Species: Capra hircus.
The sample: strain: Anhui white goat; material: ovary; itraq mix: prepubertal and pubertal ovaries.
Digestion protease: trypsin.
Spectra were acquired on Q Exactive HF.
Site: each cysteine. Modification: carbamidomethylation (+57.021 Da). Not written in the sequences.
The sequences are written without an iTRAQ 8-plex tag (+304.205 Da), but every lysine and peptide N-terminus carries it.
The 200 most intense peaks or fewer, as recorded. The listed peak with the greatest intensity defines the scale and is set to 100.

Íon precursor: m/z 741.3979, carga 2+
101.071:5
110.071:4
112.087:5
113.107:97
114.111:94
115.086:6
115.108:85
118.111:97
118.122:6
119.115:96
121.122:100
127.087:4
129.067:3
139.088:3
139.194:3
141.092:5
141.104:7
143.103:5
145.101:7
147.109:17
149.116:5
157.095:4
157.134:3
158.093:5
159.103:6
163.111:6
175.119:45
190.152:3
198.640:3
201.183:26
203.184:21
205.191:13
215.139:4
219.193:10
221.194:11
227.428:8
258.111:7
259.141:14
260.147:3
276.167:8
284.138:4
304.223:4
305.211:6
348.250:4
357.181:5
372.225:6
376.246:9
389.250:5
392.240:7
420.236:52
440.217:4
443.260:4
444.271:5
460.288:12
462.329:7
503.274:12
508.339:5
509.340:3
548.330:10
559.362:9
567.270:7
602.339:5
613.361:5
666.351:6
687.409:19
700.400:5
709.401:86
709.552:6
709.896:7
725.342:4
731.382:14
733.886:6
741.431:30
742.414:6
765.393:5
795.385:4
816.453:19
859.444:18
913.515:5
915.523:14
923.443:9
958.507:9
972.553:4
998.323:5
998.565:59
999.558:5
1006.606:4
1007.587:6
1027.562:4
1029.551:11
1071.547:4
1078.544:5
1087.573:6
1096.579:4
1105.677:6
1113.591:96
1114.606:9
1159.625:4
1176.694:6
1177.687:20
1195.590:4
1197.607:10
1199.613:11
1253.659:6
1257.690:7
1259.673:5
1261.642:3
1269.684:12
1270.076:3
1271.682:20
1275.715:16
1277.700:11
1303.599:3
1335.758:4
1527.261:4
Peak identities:
175.12	y1
276.17	y2
389.25	y3
460.29	y4
559.36	y5
687.41	y6
816.45	y7
915.52	y8
420.24	b1
567.27	b2
666.35	b3
795.39	b4
923.44	b5
158.09	y1-NH3
259.14	y2-NH3
372.23	y3-NH3
443.26	y4-NH3
998.57	y9-CH4SO
503.27	b2-CH4SO
731.38	b4-CH4SO
859.44	b5-CH4SO
958.51	b6-CH4SO
1029.55	b7-CH4SO
392.24	a1
709.40	precursor-CH4SO 2+
101.07	Q immonium
112.09	R-NH3 immonium
305.21	intact tag
113.11	tag reporter
114.11	tag reporter
115.11	tag reporter
118.11	tag reporter
118.12	tag reporter
119.12	tag reporter
121.12	tag reporter
Possible sequences: {"DM[+15.9949]VEQVAITR": 0.99}
Modifications: oxidation on M2
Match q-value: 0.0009
Protein: 2-oxoglutarate dehydrogenase complex component E1 (OGDH, A0A8C2QS35)
Position in protein: 958-967
Protein's organism: Capra hircus
Precursor neutral mass: 1480.781 Da
Residues whose order the peaks leave open: none